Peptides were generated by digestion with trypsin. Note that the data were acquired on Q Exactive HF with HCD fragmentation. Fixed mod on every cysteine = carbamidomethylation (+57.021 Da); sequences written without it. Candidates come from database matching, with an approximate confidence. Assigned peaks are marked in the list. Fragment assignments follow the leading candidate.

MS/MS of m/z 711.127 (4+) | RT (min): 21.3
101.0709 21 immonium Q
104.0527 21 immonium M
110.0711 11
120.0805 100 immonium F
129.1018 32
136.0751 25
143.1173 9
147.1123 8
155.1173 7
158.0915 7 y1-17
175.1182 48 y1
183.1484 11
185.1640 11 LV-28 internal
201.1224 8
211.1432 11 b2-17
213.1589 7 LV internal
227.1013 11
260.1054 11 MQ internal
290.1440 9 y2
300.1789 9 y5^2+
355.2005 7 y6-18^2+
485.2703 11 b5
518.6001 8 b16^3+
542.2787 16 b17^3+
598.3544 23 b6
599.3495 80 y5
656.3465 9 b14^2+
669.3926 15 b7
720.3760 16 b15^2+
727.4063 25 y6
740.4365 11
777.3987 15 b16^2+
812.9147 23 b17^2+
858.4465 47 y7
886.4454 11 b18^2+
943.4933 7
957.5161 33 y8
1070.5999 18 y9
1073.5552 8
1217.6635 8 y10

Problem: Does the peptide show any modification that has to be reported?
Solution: The answer is no.

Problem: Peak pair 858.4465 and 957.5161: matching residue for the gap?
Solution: The match is valine (V): gap 99.0696, residue mass 99.0684.

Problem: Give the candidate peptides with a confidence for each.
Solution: KVDAAIAAGDKEAAQNAFLVMQPLVDR
Estimated probability: 99%

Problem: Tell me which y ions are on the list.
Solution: y1, y2, y5, y6, y7, y8, y9 and y10.